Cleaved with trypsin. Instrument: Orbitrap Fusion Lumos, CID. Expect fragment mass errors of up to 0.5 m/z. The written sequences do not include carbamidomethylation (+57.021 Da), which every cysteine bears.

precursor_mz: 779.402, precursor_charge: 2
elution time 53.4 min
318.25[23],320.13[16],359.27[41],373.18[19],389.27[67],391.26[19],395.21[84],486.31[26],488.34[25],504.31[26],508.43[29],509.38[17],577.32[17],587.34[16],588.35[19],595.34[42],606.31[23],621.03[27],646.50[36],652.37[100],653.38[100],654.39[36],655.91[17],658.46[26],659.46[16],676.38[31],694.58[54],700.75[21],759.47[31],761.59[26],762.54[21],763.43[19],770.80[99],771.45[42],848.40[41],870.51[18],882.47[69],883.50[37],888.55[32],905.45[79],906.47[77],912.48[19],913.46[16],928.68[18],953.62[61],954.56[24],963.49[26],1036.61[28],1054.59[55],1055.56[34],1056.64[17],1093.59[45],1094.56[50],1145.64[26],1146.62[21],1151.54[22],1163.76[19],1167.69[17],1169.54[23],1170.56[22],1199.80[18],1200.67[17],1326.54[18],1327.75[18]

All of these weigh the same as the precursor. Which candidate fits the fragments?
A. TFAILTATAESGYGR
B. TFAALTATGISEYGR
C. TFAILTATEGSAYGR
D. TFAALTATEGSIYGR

The answer is D, TFAALTATEGSIYGR.

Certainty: near certain
Peaks accounted for:
b(3): 320.13
b(4)-18: 373.18
b(4): 391.26
y(3): 395.21
b(5)-18: 486.31
b(5): 504.31
y(4): 508.43
a(6) or y(5)-18: 577.32
b(6)-18: 587.34
y(5): 595.34
y(6): 652.37
b(7)-18: 658.46
b(7): 676.38
b(8)-18: 759.47
prec-18^2: 770.80
y(8): 882.47
y(8) M+1: 883.50
y(9): 953.62
y(9) M+1: 954.56
b(10): 963.49
y(10): 1054.59
y(10) M+1: 1055.56
b(12)-18: 1145.64
b(12)-18 M+1: 1146.62
b(12): 1163.76
y(11): 1167.69
b(13): 1326.54